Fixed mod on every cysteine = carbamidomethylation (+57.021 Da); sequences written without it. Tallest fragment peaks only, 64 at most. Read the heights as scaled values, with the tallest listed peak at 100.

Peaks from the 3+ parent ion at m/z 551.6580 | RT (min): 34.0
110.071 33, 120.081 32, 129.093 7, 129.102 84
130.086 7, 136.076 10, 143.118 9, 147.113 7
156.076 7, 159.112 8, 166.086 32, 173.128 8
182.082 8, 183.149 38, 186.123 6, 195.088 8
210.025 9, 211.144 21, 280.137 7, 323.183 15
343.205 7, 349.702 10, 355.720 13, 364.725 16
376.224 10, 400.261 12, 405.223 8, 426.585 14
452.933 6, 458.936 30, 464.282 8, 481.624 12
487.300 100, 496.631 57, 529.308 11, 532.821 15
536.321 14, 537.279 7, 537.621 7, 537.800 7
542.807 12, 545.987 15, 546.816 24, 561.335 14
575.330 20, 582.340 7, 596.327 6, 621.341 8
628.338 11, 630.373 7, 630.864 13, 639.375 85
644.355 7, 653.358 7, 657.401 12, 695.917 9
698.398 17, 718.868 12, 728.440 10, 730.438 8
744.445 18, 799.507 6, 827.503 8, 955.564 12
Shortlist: {"SVRSVKAVQHGKPIF": "confident"}
Precursor error: -0.0 ppm; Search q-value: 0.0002; Protein: Acyl-coenzyme A thioesterase 8 (ACOT8, O14734); Protein's organism: Homo sapiens; Precursor neutral mass: 1651.952 Da; Residues the ladder does not order: S1-R3, S4-V5, P13-I14
Identified fragments:
166.086: y1+
376.224: y3+
561.335: y5+
698.398: y6+
349.702: y6++
343.205: b3+
529.308: b5+
657.401: b6+
728.440: b7+
364.725: b7++
827.503: b8+
955.564: b9+
546.816: b10++
575.330: b11++
639.375: b12++
744.445: b14++
487.300: y4-NH3+
405.223: y7-NH3++
355.720: b7-H2O++
630.373: b12-H2O++
630.864: b12-NH3++
159.112: a2+
545.987: precursor-NH3+++
183.149: int. PI-CO
186.123: int. GK
195.088: int. HG
211.144: int. PI
323.183: int. HGK
110.071: imm(H)
120.081: imm(F)

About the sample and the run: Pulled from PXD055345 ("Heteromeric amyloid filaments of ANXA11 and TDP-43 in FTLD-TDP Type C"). Sample from Homo sapiens. Sample details: material: prefrontal cortex, sarkosyl-insoluble filament extract; clinical group: FTLD-TDP type C; extract: sarkosyl-insoluble, chymotrypsin digest; fraction: 4. For digestion, chymotrypsin was used. Spectra were acquired by HCD fragmentation; the instrument was Q Exactive Plus.